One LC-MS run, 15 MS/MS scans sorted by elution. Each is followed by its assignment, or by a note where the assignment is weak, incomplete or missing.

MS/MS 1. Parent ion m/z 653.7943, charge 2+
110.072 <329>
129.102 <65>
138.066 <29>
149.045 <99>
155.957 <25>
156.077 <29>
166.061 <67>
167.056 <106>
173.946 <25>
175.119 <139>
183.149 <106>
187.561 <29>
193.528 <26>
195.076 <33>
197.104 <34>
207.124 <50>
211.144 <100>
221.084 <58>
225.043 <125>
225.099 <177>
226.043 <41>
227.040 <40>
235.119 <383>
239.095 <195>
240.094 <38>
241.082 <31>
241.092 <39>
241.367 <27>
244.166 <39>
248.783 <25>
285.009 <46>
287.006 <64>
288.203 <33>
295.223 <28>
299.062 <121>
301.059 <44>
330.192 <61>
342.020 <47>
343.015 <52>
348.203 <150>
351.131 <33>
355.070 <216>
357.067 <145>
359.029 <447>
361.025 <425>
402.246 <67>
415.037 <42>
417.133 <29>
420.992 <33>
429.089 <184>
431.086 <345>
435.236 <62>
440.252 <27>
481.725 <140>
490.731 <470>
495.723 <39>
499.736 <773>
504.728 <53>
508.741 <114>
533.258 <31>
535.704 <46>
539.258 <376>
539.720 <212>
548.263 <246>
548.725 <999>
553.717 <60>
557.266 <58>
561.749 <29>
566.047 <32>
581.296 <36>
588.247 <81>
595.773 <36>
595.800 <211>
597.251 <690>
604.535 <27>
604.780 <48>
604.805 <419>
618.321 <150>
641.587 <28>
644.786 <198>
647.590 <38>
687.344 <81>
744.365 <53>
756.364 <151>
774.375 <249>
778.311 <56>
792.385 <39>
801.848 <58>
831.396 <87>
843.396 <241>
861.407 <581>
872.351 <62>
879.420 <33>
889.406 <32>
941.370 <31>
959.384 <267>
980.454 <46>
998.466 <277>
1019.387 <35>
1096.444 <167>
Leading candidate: IPHSSS(ph)SENIR (moderate, 80%); or IPHSS(ph)SSENIR (very weak, 20%)
Organism: Mus musculus | Precursor neutral mass: 1305.574 Da
Interpreted peaks, assuming the first: 110.072 = imm. H, 175.119 = y1, 183.149 = a2, 197.104 = int. HS-CO, 207.124 = int. PH-CO, 211.144 = b2, 225.099 = int. HS, 235.119 = int. PH, 288.203 = y2, 330.192 = b3-H2O, 348.203 = b3, 402.246 = y3, 435.236 = b4, 499.736 = y9-H3PO4++, 539.720 = y9-H2O++, 548.263 = y10-H3PO4++, 548.725 = y9++, 588.247 = y10-H2O++, 597.251 = y10++, 604.805 = prec-H3PO4++, 618.321 = y5, 644.786 = prec-H2O++, 687.344 = y6-H3PO4, 774.375 = y7-H3PO4, 861.407 = y8-H3PO4, 872.351 = y7, 941.370 = y8-H2O, 959.384 = y8, 998.466 = y9-H3PO4, 1019.387 = b9, 1096.444 = y9

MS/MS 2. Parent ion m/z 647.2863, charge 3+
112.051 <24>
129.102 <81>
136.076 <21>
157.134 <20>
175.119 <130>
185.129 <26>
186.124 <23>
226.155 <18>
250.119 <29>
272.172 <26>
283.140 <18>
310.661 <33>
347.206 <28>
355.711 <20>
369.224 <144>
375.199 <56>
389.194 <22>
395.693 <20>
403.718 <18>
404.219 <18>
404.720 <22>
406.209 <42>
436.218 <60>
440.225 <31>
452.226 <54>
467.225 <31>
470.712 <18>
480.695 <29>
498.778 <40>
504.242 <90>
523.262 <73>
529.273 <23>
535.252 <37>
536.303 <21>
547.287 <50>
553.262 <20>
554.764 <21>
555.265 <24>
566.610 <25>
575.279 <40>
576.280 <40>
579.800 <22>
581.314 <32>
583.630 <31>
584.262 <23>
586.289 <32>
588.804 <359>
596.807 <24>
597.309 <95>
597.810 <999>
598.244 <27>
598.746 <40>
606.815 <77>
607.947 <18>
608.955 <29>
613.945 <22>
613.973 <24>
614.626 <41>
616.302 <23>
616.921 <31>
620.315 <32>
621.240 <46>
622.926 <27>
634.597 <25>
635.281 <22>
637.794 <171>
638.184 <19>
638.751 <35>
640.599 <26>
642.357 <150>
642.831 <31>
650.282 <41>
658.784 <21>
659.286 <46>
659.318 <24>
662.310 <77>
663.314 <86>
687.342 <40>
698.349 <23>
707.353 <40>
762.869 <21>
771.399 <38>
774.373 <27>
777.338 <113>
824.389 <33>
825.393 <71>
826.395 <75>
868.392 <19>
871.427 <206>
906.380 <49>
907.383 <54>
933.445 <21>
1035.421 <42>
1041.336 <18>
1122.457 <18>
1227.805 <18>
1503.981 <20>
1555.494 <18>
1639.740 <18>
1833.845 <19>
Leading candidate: SGSS(ph)QELDGKPSASPQER (weak, 40%); or SGS(ph)SQELDGKPSASPQER (very weak, 30%); or S(ph)GSSQELDGKPSASPQER (very weak, 20%)
Organism: Mus musculus | Precursor neutral mass: 1938.837 Da
Interpreted peaks, assuming the first: 175.119 = y1, 436.218 = y8++, 529.273 = y4, 586.289 = y11++, 614.626 = prec-H3PO4+++, 616.302 = y5, 638.184 = b6-H2O, 642.831 = y12++, 687.342 = y6, 698.349 = y13-H2O++, 707.353 = y13++, 762.869 = y14-NH3++, 774.373 = y7, 871.427 = y8

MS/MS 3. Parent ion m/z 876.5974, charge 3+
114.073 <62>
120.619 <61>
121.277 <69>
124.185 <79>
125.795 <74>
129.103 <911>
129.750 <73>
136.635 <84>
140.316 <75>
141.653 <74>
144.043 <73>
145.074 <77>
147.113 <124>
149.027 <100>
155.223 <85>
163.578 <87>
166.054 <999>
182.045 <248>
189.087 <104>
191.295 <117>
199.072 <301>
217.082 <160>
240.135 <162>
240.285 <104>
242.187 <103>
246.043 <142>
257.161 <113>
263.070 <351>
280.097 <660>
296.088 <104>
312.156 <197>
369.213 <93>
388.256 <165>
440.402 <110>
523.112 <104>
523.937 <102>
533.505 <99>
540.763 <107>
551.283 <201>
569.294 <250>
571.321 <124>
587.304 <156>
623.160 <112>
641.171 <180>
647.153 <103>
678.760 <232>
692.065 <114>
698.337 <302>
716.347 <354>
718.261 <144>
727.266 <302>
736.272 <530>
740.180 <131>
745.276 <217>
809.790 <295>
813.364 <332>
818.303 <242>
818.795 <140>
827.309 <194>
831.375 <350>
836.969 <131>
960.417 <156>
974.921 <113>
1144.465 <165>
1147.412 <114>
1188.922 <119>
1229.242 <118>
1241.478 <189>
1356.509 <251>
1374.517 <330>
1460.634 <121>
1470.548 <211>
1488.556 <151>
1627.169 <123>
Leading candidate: unidentified
Precursor neutral mass: 2626.770 Da

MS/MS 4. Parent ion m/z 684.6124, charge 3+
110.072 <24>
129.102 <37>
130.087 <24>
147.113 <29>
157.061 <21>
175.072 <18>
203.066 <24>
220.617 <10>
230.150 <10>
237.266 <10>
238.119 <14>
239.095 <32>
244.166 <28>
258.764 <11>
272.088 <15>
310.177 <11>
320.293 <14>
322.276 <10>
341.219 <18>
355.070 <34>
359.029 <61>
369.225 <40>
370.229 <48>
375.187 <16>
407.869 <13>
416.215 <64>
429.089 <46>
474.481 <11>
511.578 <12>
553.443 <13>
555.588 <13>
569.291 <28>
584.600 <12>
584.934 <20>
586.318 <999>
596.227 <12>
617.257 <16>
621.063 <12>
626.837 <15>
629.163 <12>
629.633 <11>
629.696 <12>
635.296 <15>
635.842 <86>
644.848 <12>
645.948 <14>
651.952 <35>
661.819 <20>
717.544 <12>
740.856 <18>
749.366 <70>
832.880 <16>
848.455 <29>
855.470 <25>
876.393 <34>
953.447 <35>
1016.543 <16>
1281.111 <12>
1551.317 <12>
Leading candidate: SDSDS(ph)GTELGHHPGGPMYK (weak, 60%); or SDS(ph)DSGTELGHHPGGPMYK (very weak, 25%); or anything else (very weak, 15%)
Organism: Mus musculus | Precursor neutral mass: 2050.815 Da
Interpreted peaks, assuming the first: 110.072 = imm. H, 129.102 = y1-H2O, 130.087 = y1-NH3, 147.113 = y1, 175.072 = a2, 203.066 = b2, 272.088 = b3-H2O, 310.177 = y2, 375.187 = y7++, 617.257 = y17+++, 651.952 = prec-H3PO4+++, 661.819 = y12++, 740.856 = y14++, 749.366 = y7, 832.880 = y16-H3PO4++, 876.393 = y17-H3PO4++

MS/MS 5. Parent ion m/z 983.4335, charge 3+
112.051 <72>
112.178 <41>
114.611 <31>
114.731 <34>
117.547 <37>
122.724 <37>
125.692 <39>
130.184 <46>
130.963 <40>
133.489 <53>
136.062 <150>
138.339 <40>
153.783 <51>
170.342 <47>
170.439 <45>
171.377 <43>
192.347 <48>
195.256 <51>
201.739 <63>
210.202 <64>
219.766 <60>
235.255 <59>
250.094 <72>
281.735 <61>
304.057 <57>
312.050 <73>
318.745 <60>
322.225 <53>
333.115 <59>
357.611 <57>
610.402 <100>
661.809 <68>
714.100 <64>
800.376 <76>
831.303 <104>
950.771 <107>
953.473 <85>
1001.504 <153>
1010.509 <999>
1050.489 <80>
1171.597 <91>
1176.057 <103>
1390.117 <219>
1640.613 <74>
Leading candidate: VS(ph)DSESEDPPRPQASDSESEELPKPR (very weak, 35%); or VSDS(ph)ESEDPPRPQASDSESEELPKPR (very weak, 20%); or anything else (weak, 45%)
Precursor neutral mass: 2947.279 Da
Interpreted peaks, assuming the first: 610.402 = y5, 831.303 = b8-H3PO4, 950.771 = prec-H3PO4+++, 953.473 = y17-NH3++, 1001.504 = y18-H2O++, 1010.509 = y18++, 1171.597 = y10, 1176.057 = y21++

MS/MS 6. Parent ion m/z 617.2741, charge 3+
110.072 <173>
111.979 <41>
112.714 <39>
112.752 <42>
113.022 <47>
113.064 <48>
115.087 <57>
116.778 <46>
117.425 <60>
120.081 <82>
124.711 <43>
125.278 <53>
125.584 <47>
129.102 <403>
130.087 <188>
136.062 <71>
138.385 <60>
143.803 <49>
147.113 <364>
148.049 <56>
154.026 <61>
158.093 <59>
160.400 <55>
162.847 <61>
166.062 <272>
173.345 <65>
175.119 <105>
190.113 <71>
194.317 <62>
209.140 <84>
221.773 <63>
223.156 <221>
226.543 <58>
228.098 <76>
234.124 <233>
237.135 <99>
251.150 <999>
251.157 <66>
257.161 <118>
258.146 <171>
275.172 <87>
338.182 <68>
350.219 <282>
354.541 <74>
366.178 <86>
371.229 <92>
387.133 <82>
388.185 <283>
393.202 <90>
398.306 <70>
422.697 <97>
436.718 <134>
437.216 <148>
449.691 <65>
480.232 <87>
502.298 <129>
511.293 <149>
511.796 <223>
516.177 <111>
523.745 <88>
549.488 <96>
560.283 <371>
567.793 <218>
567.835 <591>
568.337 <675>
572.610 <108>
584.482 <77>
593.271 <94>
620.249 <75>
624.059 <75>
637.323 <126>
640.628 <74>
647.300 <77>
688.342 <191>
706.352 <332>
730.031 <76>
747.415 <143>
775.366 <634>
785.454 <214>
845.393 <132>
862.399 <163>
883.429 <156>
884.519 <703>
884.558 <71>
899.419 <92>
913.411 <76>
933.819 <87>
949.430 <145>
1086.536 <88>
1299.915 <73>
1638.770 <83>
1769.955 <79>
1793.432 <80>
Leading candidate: LDHALSS(ph)PSSPC(cam)EEIK (moderate, 80%); or LDHALS(ph)SPSSPC(cam)EEIK (very weak, 10%); or LHDALSS(ph)PSSPC(cam)EEIK (very weak, 5%)
Organism: Mus musculus | Precursor neutral mass: 1848.800 Da
Interpreted peaks, assuming the first: 110.072 = imm. H, 129.102 = y1-H2O, 130.087 = y1-NH3, 147.113 = y1, 338.182 = a3, 366.178 = b3, 371.229 = y3-H2O, 387.133 = int. PC(cam)E, 388.185 = y6++, 422.697 = y7-H2O++, 437.216 = b4, 516.177 = int. PC(cam)EE, 523.745 = y9++, 706.352 = b7-H3PO4, 775.366 = y6, 862.399 = y7, 949.430 = y8

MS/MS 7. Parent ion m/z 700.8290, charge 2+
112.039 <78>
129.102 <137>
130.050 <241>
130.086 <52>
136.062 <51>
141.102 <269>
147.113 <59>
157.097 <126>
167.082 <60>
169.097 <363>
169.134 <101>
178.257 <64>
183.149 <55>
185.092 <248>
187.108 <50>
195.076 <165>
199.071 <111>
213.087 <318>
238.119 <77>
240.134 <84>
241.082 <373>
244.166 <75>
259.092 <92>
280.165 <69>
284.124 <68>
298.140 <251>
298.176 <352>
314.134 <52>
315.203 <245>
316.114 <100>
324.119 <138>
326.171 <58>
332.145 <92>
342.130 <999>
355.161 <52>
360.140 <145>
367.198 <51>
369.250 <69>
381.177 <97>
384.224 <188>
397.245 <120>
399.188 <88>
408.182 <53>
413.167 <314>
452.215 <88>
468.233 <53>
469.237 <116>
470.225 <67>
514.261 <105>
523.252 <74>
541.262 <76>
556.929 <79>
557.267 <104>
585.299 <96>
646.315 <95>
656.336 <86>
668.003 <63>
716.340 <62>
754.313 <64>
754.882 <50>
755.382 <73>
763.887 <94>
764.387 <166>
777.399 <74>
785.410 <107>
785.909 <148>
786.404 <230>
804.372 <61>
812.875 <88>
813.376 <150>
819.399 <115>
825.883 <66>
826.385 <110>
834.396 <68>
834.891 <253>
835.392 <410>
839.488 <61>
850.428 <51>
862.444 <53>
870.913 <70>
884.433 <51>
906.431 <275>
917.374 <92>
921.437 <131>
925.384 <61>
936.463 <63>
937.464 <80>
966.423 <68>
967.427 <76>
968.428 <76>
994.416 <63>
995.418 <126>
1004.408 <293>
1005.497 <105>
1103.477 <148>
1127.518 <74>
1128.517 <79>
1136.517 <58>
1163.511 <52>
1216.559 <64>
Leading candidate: SPLVSYAASGGS(ph)PK (weak, 60%); or SPLVSYAAS(ph)GGSPK (very weak, 35%)
Organism: Mus musculus | Precursor neutral mass: 1399.643 Da
Interpreted peaks, assuming the first: 129.102 = y1-H2O, 130.086 = y1-NH3, 147.113 = y1, 157.097 = a2, 167.082 = b2-H2O, 185.092 = b2, 244.166 = y2, 280.165 = b3-H2O, 298.176 = b3, 369.250 = a4, 397.245 = b4, 514.261 = y6-H3PO4, 585.299 = y7-H3PO4, 656.336 = y8-H3PO4, 754.313 = y8, 819.399 = y9-H3PO4, 906.431 = y10-H3PO4, 917.374 = y9, 1004.408 = y10, 1005.497 = y11-H3PO4, 1103.477 = y11, 1216.559 = y12

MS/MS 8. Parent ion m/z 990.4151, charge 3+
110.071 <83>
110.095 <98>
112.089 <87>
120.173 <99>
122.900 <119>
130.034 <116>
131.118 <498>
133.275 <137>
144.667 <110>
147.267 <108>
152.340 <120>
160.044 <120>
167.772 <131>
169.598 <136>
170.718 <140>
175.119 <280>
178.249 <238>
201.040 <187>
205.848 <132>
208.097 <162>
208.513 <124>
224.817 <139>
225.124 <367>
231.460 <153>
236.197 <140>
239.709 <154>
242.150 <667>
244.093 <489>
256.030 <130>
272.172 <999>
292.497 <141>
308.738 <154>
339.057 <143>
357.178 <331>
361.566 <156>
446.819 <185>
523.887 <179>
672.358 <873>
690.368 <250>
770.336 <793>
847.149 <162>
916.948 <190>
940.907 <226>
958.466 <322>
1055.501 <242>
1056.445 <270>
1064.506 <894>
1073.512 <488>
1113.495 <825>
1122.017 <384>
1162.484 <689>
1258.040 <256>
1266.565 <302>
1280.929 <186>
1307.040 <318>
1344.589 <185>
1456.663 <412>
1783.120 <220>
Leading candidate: LQDSSDPDTGSEEEVSSRLS(ph)PPHS(ph)PR (weak, 40%); or LQDSSDPDT(ph)GSEEEVSSRLSPPHS(ph)PR (very weak, 35%); or anything else (very weak, 25%)
Precursor neutral mass: 2968.223 Da
Interpreted peaks, assuming the first: 110.071 = imm. H, 175.119 = y1, 225.124 = b2-NH3, 242.150 = b2, 244.093 = int. QD, 272.172 = y2, 357.178 = b3, 672.358 = y6-H3PO4, 770.336 = y6, 1056.445 = y18++, 1113.495 = y20-H3PO4++, 1162.484 = y20++, 1258.040 = y23-H3PO4++, 1307.040 = y23++

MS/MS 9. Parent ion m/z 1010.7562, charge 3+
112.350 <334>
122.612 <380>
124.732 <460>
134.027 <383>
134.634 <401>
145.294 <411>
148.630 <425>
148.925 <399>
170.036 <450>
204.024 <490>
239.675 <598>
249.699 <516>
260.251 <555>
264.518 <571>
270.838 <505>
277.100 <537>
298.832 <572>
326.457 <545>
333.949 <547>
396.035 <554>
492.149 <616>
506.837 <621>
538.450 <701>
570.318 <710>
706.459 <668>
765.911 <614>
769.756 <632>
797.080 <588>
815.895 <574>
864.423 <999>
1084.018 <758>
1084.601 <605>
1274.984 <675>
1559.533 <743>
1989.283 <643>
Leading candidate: QSS(ph)GEQS(ph)PDGGLPSDSSDGQGERPLNLR (very weak, 30%); or QS(ph)SGEQS(ph)PDGGLPSDSSDGQGERPLNLR (very weak, 30%); or anything else (weak, 40%)
Precursor neutral mass: 3029.247 Da
Interpreted peaks, assuming the first: 570.318 = y10++, 815.895 = y15++, 864.423 = y16++, 1084.018 = y21++

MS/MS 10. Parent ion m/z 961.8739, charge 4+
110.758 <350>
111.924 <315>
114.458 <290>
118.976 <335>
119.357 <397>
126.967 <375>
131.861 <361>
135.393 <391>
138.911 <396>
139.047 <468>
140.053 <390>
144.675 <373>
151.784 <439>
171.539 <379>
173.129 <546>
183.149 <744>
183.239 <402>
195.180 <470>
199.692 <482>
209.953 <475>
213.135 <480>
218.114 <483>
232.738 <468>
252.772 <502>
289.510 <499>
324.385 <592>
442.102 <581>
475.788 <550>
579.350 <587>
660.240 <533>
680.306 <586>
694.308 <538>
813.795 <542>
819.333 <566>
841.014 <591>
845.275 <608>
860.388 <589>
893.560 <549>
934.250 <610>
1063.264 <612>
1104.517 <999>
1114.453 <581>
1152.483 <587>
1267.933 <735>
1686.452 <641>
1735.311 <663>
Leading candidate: unassigned
Precursor neutral mass: 3843.466 Da

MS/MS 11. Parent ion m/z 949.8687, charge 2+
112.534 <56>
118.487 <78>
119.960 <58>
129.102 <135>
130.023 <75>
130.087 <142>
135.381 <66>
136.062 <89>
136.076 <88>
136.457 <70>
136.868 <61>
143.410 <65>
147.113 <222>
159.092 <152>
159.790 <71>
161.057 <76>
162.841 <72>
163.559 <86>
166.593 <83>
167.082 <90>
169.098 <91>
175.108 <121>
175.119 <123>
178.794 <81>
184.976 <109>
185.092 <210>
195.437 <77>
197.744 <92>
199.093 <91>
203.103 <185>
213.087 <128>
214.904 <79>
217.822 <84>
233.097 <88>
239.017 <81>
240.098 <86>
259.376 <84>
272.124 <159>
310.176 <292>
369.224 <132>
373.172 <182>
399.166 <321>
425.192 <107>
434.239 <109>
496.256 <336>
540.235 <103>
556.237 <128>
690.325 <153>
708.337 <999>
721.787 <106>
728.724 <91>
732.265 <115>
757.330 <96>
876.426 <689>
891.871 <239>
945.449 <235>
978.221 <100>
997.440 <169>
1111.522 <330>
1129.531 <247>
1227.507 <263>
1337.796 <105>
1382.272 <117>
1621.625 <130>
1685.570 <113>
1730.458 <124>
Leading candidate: TTS(ph)TSNPSS(ph)PAPDWYK (weak, 55%); or TTSTS(ph)NPSS(ph)PAPDWYK (very weak, 25%); or TTST(ph)SNPSS(ph)PAPDWYK (very weak, 15%)
Organism: Mus musculus | Precursor neutral mass: 1897.723 Da
Interpreted peaks, assuming the first: 129.102 = y1-H2O, 130.087 = y1-NH3, 136.076 = imm. Y, 147.113 = y1, 159.092 = imm. W, 169.098 = int. PA, 175.108 = a2, 185.092 = b2-H2O, 203.103 = b2, 213.087 = int. PD, 272.124 = b3-H3PO4, 310.176 = y2, 373.172 = b4-H3PO4, 399.166 = int. PDW, 496.256 = y3, 690.325 = y5-H2O, 708.337 = y5, 876.426 = y7, 945.449 = y8-H3PO4, 1129.531 = y10-H3PO4, 1227.507 = y10

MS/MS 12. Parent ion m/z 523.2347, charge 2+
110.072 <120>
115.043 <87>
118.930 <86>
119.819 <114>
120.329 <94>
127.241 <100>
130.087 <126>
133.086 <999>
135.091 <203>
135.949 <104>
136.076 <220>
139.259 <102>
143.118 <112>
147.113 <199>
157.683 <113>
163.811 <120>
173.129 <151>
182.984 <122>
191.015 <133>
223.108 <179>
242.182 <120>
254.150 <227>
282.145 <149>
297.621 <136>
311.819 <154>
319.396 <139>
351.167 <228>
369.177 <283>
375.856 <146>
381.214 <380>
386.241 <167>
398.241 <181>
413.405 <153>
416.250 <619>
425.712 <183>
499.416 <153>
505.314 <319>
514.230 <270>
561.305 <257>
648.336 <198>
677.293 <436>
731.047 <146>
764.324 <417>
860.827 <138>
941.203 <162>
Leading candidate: (pyro)-QGLSYSS(ph)LK (moderate, 65%); or (pyro)-QGLSYS(ph)SLK (very weak, 25%); or (pyro)-QGLSY(ph)SSLK (very weak, 5%)
Organism: Mus musculus | Precursor neutral mass: 1044.455 Da
Interpreted peaks, assuming the first: 130.087 = y1-NH3, 136.076 = imm. Y, 147.113 = y1, 254.150 = a3, 282.145 = b3, 351.167 = b4-H2O, 369.177 = b4, 416.250 = y4-H3PO4, 514.230 = y4, 677.293 = y5, 764.324 = y6

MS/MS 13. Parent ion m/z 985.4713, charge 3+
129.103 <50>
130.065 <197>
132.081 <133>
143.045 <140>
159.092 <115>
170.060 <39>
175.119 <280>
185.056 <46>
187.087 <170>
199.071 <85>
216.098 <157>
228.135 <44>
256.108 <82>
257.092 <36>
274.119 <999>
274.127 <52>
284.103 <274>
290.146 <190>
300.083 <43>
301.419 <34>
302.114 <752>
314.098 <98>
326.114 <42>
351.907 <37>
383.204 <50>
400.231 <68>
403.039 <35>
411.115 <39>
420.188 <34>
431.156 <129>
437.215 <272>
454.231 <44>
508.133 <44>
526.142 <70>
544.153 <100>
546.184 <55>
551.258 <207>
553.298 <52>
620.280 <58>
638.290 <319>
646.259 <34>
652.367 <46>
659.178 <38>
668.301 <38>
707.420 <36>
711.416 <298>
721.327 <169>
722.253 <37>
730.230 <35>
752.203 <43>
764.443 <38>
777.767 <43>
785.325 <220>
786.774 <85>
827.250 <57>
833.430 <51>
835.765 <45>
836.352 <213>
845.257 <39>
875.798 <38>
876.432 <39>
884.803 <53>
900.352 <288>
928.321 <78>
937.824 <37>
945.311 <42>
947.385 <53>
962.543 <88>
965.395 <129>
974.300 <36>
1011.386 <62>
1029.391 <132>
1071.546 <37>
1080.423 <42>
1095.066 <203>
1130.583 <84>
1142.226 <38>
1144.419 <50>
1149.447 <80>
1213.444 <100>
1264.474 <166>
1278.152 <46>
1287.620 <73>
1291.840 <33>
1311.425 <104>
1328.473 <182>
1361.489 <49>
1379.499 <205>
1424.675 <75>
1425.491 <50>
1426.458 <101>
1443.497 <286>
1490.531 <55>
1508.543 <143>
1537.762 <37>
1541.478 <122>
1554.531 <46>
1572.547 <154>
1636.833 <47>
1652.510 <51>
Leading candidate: SQSGS(ph)PAAPVEQVVIHTDTSGDPTLPQR (moderate, 75%); or SQS(ph)GSPAAPVEQVVIHTDTSGDPTLPQR (very weak, 15%)
Organism: Mus musculus | Precursor neutral mass: 2953.392 Da
Interpreted peaks, assuming the first: 175.119 = y1, 199.071 = b2-NH3, 216.098 = b2, 383.204 = y3-NH3, 400.231 = y3, 668.301 = b8-H3PO4, 711.416 = y6, 1071.546 = y10, 1095.066 = y20++, 1130.583 = y21++, 1287.620 = y12, 1424.675 = y13, 1537.762 = y14, 1636.833 = y15

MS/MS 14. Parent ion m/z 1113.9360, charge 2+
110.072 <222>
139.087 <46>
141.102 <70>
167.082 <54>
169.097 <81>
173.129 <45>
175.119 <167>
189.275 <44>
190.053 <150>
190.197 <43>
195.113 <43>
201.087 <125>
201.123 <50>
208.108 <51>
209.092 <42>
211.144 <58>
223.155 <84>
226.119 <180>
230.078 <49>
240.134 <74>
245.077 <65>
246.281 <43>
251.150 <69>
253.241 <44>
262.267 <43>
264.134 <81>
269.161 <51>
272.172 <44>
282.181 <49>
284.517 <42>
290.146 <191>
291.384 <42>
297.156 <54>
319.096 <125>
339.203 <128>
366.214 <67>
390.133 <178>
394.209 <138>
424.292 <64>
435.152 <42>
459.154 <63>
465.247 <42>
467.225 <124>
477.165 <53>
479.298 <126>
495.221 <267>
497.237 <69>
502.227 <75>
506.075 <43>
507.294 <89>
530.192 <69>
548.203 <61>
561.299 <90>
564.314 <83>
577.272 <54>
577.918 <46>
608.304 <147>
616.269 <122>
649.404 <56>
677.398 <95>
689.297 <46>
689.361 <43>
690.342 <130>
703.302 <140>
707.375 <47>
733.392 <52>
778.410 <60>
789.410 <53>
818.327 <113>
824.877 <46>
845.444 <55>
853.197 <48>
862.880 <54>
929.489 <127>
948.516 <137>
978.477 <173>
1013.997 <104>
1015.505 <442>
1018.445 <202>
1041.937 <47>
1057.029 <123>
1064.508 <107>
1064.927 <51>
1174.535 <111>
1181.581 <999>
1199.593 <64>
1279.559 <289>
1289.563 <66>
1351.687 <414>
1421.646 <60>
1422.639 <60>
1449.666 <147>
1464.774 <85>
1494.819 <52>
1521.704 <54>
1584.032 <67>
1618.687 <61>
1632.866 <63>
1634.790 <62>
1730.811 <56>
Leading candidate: TVS(ph)QQS(ph)FDGVSLDSGGPDDR (moderate, 70%); or T(ph)VSQQS(ph)FDGVSLDSGGPDDR (very weak, 15%); or T(ph)VS(ph)QQSFDGVSLDSGGPDDR (very weak, 5%)
Organism: Mus musculus | Precursor neutral mass: 2225.857 Da
Interpreted peaks, assuming the first: 173.129 = a2, 175.119 = y1, 201.123 = b2, 290.146 = y2, 502.227 = y4, 616.269 = y6, 703.302 = y7, 818.327 = y8, 1018.445 = y10, 1174.535 = y12, 1289.563 = y13

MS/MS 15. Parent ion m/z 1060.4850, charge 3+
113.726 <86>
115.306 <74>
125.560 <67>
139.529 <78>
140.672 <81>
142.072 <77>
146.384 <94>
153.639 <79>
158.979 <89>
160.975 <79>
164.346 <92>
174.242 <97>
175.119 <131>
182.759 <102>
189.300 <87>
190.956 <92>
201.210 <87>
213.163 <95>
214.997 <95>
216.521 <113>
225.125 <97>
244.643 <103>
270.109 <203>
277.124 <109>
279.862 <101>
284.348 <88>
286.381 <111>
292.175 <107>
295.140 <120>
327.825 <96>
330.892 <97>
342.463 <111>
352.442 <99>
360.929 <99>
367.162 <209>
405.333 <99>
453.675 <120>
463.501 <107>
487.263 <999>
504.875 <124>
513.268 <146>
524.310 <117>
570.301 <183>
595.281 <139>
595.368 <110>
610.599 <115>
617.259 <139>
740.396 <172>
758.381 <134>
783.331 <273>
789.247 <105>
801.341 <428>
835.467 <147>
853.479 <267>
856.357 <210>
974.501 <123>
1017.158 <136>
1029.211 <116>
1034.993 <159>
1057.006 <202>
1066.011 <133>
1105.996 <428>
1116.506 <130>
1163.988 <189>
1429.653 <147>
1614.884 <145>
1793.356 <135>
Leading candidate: VALGDGVQLPPGDYSTT(ph)PGGTLFSTT(ph)PGGTR (weak, 50%); or VALGDGVQLPPGDYST(ph)TPGGTLFSTT(ph)PGGTR (very weak, 10%); or VALGDGVQLPPGDYSTTPGGT(ph)LFSTT(ph)PGGTR (very weak, 10%); or VALGDGVQLPPGDYS(ph)TTPGGTLFSTT(ph)PGGTR (very weak, 10%); or anything else (very weak, 20%)
Precursor neutral mass: 3178.433 Da
Interpreted peaks, assuming the first: 175.119 = y1, 270.109 = int. PGD, 367.162 = int. PPGD, 487.263 = y5, 513.268 = b6, 570.301 = y6-H3PO4, 617.259 = int. PPGDYS, 740.396 = b8, 758.381 = y8-H3PO4, 835.467 = b9-H2O, 853.479 = b9, 856.357 = y8, 1116.506 = y10, 1163.988 = y22++

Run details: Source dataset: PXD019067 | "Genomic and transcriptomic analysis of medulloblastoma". The sample material stems from Mus musculus. enzyme=trypsin. Acquired on LTQ Orbitrap Elite.